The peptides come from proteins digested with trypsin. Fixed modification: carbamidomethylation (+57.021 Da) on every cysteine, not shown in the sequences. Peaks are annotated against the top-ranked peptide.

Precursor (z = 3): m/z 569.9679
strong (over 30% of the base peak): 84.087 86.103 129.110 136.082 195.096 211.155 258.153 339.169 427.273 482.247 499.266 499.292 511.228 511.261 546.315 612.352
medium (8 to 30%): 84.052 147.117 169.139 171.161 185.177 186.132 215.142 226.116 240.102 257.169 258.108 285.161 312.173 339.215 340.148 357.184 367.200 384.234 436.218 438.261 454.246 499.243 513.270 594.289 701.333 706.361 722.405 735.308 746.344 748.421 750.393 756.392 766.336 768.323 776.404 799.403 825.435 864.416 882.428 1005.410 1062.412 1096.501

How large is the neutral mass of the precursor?
In daltons, 1706.882, from (m/z − 1.00728) × 3.

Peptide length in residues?
Residue count: 17.

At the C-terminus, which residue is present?
K (lysine).

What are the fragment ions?
147.117 y(1) +K, 367.200 y(3) +YG, 454.246 y(4) +S, 511.261 y(5) +G, 825.435 y(8) +TNV, 882.428 y(9) +G, 776.404 y(15)²⁺, 285.161 b(3) +GVQ, 513.270 b(5) +EV, 612.352 b(6) +V, 436.218 y(4)-H2O, 706.361 y(7)-H2O, 864.416 y(9)-H2O, 257.169 a(3), 339.169 VQE-H2O internal, 357.184 VQE internal

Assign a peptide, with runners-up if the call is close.
GVQEVVLTGTNVGSYGK
Est. probability: 99%

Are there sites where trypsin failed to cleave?
Zero.